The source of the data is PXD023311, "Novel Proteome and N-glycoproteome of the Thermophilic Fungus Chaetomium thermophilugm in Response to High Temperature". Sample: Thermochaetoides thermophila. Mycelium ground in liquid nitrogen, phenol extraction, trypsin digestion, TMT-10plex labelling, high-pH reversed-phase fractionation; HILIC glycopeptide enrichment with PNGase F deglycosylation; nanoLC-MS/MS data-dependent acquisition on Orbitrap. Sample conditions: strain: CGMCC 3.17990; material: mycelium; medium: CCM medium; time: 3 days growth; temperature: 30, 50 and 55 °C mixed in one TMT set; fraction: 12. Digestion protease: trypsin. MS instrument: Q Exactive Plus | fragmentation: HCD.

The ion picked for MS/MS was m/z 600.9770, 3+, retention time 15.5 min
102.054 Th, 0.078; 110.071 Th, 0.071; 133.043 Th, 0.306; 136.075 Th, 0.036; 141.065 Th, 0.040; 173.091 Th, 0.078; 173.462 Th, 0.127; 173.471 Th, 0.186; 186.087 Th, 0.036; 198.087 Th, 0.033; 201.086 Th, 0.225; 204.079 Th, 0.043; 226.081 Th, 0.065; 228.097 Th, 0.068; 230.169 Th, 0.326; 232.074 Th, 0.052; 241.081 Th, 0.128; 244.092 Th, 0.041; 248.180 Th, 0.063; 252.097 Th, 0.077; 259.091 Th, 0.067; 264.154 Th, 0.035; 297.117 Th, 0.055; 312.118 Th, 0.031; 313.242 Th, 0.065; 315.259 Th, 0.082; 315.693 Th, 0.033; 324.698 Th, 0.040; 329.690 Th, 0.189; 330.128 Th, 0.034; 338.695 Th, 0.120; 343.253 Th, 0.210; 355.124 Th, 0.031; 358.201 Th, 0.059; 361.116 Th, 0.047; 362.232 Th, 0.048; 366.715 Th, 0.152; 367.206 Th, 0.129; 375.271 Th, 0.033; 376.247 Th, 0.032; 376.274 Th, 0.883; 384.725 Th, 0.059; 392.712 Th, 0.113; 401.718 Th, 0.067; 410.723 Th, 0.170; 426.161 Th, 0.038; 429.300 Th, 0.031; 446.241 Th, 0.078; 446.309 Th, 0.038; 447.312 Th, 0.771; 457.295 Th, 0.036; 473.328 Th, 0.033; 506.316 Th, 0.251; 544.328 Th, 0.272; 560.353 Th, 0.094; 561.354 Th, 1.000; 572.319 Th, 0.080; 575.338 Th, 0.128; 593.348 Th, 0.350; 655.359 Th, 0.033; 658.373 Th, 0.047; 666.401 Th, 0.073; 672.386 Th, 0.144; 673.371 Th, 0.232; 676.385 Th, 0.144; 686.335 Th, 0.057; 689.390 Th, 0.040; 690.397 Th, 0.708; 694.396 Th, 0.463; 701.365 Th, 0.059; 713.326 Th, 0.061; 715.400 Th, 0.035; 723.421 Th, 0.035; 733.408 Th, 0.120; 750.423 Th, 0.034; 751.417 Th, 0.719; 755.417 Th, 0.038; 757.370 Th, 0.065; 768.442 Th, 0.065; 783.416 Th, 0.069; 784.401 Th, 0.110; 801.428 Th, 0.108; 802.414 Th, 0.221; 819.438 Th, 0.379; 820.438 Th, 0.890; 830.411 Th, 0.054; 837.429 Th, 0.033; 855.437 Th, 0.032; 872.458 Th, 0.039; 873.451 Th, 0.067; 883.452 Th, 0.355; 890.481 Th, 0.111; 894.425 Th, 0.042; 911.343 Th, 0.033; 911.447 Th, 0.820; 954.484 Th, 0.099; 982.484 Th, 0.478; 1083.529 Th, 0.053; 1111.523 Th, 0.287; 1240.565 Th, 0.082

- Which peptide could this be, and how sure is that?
  * [TMT6plex]-IYSTGC[Carbamidomethyl]AEENAK[TMT6plex], probability 0.99

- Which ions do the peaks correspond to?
    376.274 y(1)
  447.312 y(2)
  561.354 y(3)
  690.397 y(4)
  819.438 y(5)
  890.481 y(6)
  343.253 b(1)
  506.316 b(2)
  593.348 b(3)
  694.396 b(4)
  751.417 b(5)
  911.447 b(6)
  982.484 b(7)
  1111.523 b(8)
  1240.565 b(9)
  429.300 y(2)-18
  544.328 y(3)-17
  672.386 y(4)-18
  673.371 y(4)-17
  801.428 y(5)-18
  802.414 y(5)-17
  872.458 y(6)-18
  873.451 y(6)-17
  575.338 b(3)-18
  676.385 b(4)-18
  733.408 b(5)-18
  315.259 a(1)
  666.401 a(4)
  723.421 a(5)
  883.452 a(6)
  954.484 a(7)
  1083.529 a(8)
  173.091 internal-AE-28
  186.087 internal-NA
  201.086 internal-AE
  204.079 internal-C[Carbamidomethyl]A-28
  226.081 internal-EN-18
  232.074 internal-C[Carbamidomethyl]A
  241.081 internal-EE-18
  244.092 internal-EN
  259.091 internal-EE
  312.118 internal-AEE-18
  330.128 internal-AEE
  361.116 internal-C[Carbamidomethyl]AE
  102.054 imm(E)
  133.043 imm(C(cam))
  136.075 imm(Y)
  230.169 cleaved tag

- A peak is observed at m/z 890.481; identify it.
  Peak at m/z 890.481, assigned y(6): the last 6 residues (AEENAK), charge 1+.

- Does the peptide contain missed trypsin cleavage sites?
  None present.

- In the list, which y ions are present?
  y1, y2, y3, y4, y5 and y6.

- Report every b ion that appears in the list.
  b1, b2, b3, b4, b5, b6, b7, b8 and b9.